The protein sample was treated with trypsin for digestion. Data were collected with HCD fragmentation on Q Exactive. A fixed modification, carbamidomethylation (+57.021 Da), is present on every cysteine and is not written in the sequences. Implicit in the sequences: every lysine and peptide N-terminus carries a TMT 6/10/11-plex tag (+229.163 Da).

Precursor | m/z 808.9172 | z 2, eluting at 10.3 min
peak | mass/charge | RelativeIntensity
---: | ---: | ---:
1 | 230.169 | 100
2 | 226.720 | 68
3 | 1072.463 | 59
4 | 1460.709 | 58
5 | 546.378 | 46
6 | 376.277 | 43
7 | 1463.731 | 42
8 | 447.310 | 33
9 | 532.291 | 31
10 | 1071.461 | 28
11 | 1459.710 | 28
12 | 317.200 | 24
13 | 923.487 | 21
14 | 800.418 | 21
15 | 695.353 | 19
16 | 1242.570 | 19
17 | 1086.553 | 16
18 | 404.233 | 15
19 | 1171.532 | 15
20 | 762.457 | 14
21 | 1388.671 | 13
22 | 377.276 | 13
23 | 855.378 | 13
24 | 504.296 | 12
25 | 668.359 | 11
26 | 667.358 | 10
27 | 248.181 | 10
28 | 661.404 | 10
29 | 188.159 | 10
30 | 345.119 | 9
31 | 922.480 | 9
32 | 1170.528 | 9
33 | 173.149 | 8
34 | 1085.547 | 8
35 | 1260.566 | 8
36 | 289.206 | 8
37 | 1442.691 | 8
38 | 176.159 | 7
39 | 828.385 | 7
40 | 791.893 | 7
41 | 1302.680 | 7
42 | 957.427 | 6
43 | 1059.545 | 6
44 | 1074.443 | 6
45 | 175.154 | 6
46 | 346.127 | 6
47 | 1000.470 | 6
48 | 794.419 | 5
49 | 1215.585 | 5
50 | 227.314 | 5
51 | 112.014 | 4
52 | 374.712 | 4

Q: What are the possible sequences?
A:
1. SSQYCTDVAK (confidence 0.99)

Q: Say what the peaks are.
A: 230.169 -> intact tag, 289.206 -> a_1, 317.200 -> b_1, 376.277 -> y_1, 377.276 -> y_1+i, 404.233 -> b_2, 447.310 -> y_2, 504.296 -> a_3, 532.291 -> b_3, 546.378 -> y_3, 661.404 -> y_4, 667.358 -> a_4, 695.353 -> b_4, 762.457 -> y_5, 855.378 -> b_5, 922.480 -> y_6, 1071.461 -> b_7, 1085.547 -> y_7, 1170.528 -> b_8

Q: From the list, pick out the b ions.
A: b1, b2, b3, b4, b5, b7 and b8.

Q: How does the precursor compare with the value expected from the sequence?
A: From the calculated m/z, 808.9214, an error of -5.1 ppm follows.